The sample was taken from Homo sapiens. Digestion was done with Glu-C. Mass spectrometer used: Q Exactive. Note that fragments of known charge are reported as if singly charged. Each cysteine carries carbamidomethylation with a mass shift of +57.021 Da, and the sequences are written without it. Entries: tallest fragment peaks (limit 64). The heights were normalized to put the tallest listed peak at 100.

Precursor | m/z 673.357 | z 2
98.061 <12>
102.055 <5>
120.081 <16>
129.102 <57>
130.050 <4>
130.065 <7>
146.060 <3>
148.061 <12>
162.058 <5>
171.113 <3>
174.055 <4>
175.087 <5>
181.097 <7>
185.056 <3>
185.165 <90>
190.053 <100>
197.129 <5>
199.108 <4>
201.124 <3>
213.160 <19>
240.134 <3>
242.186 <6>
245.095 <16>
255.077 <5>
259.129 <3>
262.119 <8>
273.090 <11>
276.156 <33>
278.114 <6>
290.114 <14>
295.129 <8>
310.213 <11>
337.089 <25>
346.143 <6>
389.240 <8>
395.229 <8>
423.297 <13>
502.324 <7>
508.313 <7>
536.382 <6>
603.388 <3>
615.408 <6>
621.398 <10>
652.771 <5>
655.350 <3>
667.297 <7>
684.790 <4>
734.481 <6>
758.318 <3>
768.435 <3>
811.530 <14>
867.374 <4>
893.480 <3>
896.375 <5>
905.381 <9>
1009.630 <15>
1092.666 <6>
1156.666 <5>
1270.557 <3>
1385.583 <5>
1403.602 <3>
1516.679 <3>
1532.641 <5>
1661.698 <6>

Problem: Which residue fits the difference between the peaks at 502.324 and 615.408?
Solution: Subtraction gives 113.084, which matches the residue mass of leucine or isoleucine (L/I) (113.084).

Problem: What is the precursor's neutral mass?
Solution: That works out to 1344.699 Da: (m/z − 1.00728) × 2.

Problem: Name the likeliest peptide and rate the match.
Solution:
1) (+42.01)-M(+15.99)M(+15.99)PTPVILLKE	secure, 99%

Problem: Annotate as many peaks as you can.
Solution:
- b1, 190.053
- y2, 276.156
- b2, 337.089
- y9, 1009.630
- y7, 811.530
- internal PVIL, 423.297
- y1, 148.061
- internal PVI, 310.213
- b2-CH4SO, 273.090
- internal PTPVIL, 621.398
- internal PTPV, 395.229
- y3, 389.240
- y4, 502.324
- internal PTPVI, 508.313
- internal M(+15.99)PT, 346.143
- y10-CH4SO, 1092.666
- y5, 615.408
- internal PVILL, 536.382
- imm E, 102.055
- y10, 1156.666
- a1, 162.058
- y1-H2O, 130.050
- b8-CH4SO, 893.480
- y2-NH3, 259.129

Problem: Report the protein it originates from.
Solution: T-complex protein 1 subunit eta (CCT7, Q99832), residues 1 to 11.

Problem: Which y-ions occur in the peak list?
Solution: y1, y2, y3, y4, y5, y7, y9 and y10.

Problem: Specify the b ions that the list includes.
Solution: b1 and b2.

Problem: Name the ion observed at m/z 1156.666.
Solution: Peak at m/z 1156.666, assigned y10: the last 10 residues (MPTPVILLKE), charge 1+.